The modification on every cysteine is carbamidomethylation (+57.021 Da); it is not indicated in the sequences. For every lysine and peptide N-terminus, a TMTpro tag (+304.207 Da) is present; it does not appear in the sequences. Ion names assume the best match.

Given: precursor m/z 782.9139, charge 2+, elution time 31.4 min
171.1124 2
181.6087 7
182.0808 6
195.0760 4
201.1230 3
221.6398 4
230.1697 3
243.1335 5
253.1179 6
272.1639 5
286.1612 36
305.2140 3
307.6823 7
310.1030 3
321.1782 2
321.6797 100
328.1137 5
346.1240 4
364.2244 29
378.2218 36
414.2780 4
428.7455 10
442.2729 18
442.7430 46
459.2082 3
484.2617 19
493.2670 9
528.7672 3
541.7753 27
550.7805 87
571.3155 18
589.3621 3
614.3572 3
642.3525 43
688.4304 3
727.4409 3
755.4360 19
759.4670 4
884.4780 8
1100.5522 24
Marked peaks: 182.0808 -> y1 +Y, 253.1179 -> y2 +A, 442.2729 -> b1 +H, 571.3155 -> b2 +E, 642.3525 -> b3 +A, 755.4360 -> b4 +I, 884.4780 -> b5 +E, 442.7430 -> b5++, 493.2670 -> b6++ +T, 1100.5522 -> b7 +D, 550.7805 -> b7++, 484.2617 -> b6-H2O++, 541.7753 -> b7-H2O++, 414.2780 -> a1, 614.3572 -> a3, 727.4409 -> a4, 171.1124 -> int(VA), 243.1335 -> int(IE), 328.1137 -> int(ETD-H2O), 346.1240 -> int(ETD), 459.2082 -> int(IETD), 305.2140 -> whole tag
Call: HEAIETDIVAY
Estimated probability: 99%
Mods: only the fixed ones | Formula: C64[13C]7H110N14[15N]2O23 | Calculated monoisotopic mass: 1563.8105 Da | Precursor mass error: +1.7 ppm | Intensity explained: 58% | Cleavages seen: 9 of 10 | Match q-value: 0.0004 | Species: Homo sapiens | Peptide ends: one end was not made by the enzyme | Order not fixed by the main ion series: I8-V9

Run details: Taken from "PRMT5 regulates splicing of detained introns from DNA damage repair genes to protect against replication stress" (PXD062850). The sample originates from Homo sapiens. Experimental condition: material: Merkel cell carcinoma cells. Protease for the digest: trypsin. The peptide ions were fragmented by HCD; the mass spectrometer was Orbitrap Eclipse.